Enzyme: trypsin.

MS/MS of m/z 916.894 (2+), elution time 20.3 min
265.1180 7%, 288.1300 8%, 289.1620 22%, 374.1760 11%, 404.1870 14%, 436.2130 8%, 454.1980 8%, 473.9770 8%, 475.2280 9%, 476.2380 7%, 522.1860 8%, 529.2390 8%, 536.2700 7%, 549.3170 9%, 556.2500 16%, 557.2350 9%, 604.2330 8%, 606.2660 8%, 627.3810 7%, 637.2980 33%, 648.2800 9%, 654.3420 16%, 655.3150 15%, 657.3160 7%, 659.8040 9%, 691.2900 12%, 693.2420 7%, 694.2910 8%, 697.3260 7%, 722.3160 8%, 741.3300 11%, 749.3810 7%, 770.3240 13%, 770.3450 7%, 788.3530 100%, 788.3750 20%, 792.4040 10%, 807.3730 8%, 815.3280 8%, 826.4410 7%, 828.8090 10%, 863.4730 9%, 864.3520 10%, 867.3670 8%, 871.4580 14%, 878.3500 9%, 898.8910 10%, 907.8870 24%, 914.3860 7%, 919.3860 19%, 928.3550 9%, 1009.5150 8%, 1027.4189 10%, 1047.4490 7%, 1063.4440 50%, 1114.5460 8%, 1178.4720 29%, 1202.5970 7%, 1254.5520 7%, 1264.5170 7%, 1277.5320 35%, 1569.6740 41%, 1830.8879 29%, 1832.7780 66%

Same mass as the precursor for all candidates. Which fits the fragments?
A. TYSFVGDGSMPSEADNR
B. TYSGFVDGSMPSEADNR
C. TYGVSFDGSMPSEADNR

TYSGFVDGSMPSEADNR, choice B. Matched b and y ions by option: 13 for A, 15 for B and 12 for C.

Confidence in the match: firm, 99%
Ion assignments:
* 788.3530 = y7
* 1832.7780 = parent
* 1063.4440 = y10
* 1277.5320 = y12
* 637.2980 = b6-H2O
* 1178.4720 = y11
* 907.8870 = parent-H2O++
* 289.1620 = y2
* 919.3860 = y8
* 556.2500 = b5
* 655.3150 = b6
* 404.1870 = y3
* 691.2900 = y6
* 741.3300 = y14++
* 1027.4189 = b10-H2O
* 475.2280 = y4
* 265.1180 = b2
* 914.3860 = b9
* 770.3450 = b7